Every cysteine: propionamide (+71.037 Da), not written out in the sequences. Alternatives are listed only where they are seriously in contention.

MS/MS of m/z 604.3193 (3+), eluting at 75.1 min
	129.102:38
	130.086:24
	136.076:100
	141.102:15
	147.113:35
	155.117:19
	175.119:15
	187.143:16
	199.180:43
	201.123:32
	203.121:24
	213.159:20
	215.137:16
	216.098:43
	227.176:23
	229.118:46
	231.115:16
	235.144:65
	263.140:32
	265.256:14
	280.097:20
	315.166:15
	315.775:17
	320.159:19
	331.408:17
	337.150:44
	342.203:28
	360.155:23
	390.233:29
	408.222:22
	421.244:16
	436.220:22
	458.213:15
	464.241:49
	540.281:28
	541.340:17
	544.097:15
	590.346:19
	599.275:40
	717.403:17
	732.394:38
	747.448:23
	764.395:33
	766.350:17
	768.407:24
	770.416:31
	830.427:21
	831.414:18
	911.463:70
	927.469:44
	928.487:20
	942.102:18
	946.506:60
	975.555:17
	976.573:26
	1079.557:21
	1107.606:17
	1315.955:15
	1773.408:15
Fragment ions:
| m/z | ion |
|---|---|
| 129.102 | y1-18 |
| 130.086 | y1-17 |
| 136.076 | Imm-Y |
| 147.113 | y1 |
| 201.123 | a2 |
| 229.118 | b2 |
| 342.203 | b3 |
| 390.233 | y4 |
| 540.281 | y10^2 |
| 590.346 | y6 |
| 732.394 | b6 |
| 764.395 | y7 |
| 911.463 | y8 |
| 1079.557 | y10 |
Leading candidate: VELLYNPAFCSLATAK
P(correct): 0.99
PTMs: only the fixed ones | Chemical formula: C83H131N19O24S | Precursor error: +1.4 ppm | Bonds covered: 8 of 15 | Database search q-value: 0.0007 | Protein: Complement C3 (C3, Q2UVX4) | Position in protein: 863-878 | Protein's organism: Bos taurus | Neutral mass: 1809.936 Da | Order taken from the database: V1-E2, L4-N6, P7-A8, S11-L12, A13-A15

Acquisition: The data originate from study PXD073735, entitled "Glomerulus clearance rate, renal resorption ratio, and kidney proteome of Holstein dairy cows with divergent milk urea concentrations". Source species: Bos taurus. The peptides come from proteins digested with trypsin. The mass spectrometer was Q Exactive HF.